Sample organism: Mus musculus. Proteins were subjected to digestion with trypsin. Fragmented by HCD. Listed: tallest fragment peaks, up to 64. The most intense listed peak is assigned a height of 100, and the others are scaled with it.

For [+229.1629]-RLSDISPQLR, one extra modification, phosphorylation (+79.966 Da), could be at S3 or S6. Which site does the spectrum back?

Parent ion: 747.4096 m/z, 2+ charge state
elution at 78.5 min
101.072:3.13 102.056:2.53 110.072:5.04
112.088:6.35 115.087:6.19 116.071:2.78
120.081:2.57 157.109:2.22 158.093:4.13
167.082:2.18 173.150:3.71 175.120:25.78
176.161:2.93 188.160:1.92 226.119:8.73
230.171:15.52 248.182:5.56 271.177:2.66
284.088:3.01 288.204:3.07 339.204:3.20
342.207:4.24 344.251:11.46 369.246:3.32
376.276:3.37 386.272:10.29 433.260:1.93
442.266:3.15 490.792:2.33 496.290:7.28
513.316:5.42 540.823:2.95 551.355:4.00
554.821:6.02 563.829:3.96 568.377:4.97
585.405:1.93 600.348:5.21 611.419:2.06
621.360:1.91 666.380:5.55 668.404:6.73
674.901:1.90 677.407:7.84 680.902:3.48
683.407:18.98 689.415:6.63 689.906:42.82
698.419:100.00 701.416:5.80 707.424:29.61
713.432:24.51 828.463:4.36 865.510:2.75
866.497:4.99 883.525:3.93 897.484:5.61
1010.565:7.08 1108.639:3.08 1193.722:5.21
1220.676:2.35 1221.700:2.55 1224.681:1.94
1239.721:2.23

So it is S3: [+229.1629]-RLS[+79.9663]DISPQLR. y5 at 600.348, y6 at 713.432 and y7 at 828.463 can be explained by S3 but not by S6.

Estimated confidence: high, 99%
Peaks accounted for: 698.419 [prec-H3PO4++], 175.120 [y1], 713.432 [y6], 683.407 [b4-H3PO4], 230.171 [intact tag], 386.272 [b1], 226.119 [internal PQ], 496.290 [y4-NH3], 1010.565 [y9-H3PO4], 112.088 [R-NH3 immonium], 554.821 [b8-H3PO4++], 897.484 [y8-H3PO4], 513.316 [y4], 600.348 [y5], 568.377 [b3-H3PO4], 828.463 [y7], 158.093 [y1-NH3], 883.525 [b6-H3PO4], 339.204 [internal PQL], 442.266 [b6-H3PO4++], 101.072 [Q immonium], 1108.639 [b8-H3PO4], 288.204 [y2], 271.177 [y2-NH3], 490.792 [b7-H3PO4++], 157.109 [y1-H2O]